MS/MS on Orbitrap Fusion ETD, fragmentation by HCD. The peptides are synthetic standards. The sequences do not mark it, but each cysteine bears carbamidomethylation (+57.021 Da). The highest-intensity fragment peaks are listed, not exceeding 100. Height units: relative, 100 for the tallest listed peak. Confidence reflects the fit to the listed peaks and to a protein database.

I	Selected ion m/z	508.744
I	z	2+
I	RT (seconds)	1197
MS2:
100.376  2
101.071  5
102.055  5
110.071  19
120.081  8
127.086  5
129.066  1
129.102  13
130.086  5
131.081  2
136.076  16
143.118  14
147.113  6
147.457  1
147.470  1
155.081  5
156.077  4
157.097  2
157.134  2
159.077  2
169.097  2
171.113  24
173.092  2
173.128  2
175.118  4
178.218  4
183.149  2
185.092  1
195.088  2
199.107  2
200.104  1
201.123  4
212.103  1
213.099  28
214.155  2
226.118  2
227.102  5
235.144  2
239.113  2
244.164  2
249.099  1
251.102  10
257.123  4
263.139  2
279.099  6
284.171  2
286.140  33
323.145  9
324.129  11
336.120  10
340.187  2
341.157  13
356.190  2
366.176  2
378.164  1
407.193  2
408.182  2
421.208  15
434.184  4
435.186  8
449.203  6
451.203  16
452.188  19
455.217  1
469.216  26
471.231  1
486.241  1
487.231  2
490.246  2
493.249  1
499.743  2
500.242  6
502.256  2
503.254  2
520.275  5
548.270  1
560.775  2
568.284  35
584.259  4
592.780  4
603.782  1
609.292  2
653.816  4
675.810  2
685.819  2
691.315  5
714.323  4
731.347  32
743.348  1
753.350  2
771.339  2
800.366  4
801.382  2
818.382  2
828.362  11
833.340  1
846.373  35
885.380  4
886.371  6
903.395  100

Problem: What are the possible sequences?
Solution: IGDYVQQHG
How sure: very strong

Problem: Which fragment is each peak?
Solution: y2 +HG (213.099), y3 +Q (341.157), y4 +Q (469.216), y5 +V (568.284), y6 +Y (731.347), y6^2+ (366.176), y7 +D (846.373), y8 +G (903.395), b2 +IG (171.113), b3 +D (286.140), b4 +Y (449.203), b5 +V (548.270), b8^2+ +QQH (471.231), y2-H2O (195.088), y3-H2O (323.145), y3-NH3 (324.129), y4-H2O (451.203), y6-NH3 (714.323), y7-H2O (828.362), y8-H2O (885.380), y8-NH3 (886.371), a2 (143.118), a4 (421.208), a5 (520.275), internal YV-CO (235.144), internal DY-CO (251.102), internal QQ (257.123), internal YV (263.139), internal DY (279.099), internal GDY (336.120), internal VQQ (356.190), internal DYV (378.164), internal GDYV (435.186), internal VQQH (493.249), Q immonium (101.071), H immonium (110.071), Y immonium (136.076)